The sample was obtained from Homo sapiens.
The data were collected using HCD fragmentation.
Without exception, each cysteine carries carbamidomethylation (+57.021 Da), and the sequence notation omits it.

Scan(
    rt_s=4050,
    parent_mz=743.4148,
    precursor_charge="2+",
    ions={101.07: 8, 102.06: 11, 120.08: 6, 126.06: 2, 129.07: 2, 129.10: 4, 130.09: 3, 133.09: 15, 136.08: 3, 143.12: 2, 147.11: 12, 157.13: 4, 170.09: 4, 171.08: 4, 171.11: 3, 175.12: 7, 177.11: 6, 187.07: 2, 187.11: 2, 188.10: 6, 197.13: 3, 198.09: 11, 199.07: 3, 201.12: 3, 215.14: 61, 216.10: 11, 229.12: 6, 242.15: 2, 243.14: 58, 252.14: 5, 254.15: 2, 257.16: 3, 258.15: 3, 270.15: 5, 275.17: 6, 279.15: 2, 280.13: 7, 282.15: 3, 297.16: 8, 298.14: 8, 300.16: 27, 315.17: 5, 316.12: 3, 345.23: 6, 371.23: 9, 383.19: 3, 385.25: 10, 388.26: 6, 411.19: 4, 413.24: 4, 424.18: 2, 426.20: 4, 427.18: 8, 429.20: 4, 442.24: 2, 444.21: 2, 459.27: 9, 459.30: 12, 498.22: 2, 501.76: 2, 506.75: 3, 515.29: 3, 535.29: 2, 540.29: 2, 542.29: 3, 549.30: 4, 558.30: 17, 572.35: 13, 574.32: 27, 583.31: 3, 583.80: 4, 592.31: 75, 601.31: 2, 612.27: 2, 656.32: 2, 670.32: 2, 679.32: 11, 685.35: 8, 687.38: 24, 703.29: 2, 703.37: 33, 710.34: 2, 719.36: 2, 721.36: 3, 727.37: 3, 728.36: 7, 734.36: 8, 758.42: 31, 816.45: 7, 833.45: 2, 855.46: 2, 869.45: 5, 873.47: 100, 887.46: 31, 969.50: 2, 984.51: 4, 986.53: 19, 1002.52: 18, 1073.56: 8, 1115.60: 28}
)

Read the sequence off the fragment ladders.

The precursor appears at m/z 743.4148 with charge 2+; its neutral mass is 1484.815 Da.

y ladder from the C-terminus, baseline water + proton = 19.018:
y1 147.11: +128.09 = K
y2 275.17: +128.06 = Q
y3 388.26: +113.09 = L/I
y4 459.30: +71.04 = A
y5 574.32: +115.02 = D
y6 703.37: +129.05 = E
y7 816.45: +113.08 = L/I
y8 873.47: +57.02 = G
y9 1002.52: +129.05 = E
y10 1115.60: +113.08 = L/I
Subtracting the last y ion from MH+: 370.22 = unidentified residues

Combined: (370.22 Da)LEGLEDALQK. These steps give only the mass of each gap. Leu and Ile weigh the same, so both are written L.

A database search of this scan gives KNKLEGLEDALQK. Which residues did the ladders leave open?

Gap 370.22 -> KNK (370.233)
The whole peptide comes to 1484.820 Da, against 1484.815 measured.

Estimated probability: 0.90
What each peak is:
101.07: imm. Q
102.06: imm. E
129.10: y1-H2O
130.09: y1-NH3
147.11: y1
257.16: y2-H2O
258.15: y2-NH3
275.17: y2
282.15: internal-LEG-H2O
300.16: internal-LEG
316.12: internal-EDA
371.23: y3-NH3
388.26: y3
413.24: internal-LEGL
429.20: internal-EGLE
459.30: y4
501.76: y9²⁺
549.30: y10-H2O²⁺
558.30: y10²⁺
574.32: y5
685.35: y6-H2O
703.37: y6
816.45: y7
855.46: y8-H2O
873.47: y8
984.51: y9-H2O
1002.52: y9
1115.60: y10